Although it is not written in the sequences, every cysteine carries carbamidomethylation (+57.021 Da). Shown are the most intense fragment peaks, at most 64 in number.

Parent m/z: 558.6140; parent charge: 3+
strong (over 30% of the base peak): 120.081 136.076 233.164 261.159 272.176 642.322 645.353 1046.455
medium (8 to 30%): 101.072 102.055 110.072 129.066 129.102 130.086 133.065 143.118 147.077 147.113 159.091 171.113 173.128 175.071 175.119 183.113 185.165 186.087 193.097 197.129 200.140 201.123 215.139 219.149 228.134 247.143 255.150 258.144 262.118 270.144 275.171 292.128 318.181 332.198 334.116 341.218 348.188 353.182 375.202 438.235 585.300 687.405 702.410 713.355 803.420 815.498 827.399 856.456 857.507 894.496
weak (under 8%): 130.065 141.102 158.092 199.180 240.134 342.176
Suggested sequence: SSIFNLNANAGFYQK
Confidence in the match: confident, 99%
Elemental formula: C76H112N20O23; Precursor error: -0.4 ppm; Share of listed intensity explained: 36%; Precursor neutral mass: 1672.820 Da
Fragment assignments: y1 147.113 | y2 275.171 | y3 438.235 | y4 585.300 | y5 642.322 | y6 713.355 | y7 827.399 | b2 175.071 | y1-H2O 129.102 | y1-NH3 130.086 | y2-NH3 258.144 | b3-H2O 270.144 | a2 147.077 | int(NLN) 342.176 | int(SIF) 348.188 | int(IFN) 375.202 | Imm-Q 101.072 | Imm-F 120.081 | Imm-Y 136.076

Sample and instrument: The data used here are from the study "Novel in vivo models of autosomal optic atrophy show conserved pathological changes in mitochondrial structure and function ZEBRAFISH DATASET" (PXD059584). Sample: Danio rerio. 25 larval heads lysed in LYSE buffer with beads and sonication; iST kit (PreOmics) digestion; C18 nano-LC (Ultimate 3000 RSLCnano) on Q Exactive, HCD; MaxQuant label-free quantification. Recorded for this sample: material: larval heads. Proteins were proteolysed with trypsin. Instrument for these spectra: Q Exactive. Peaks come from MaxQuant's processed lists, in which most multiply charged fragments are given as 1+.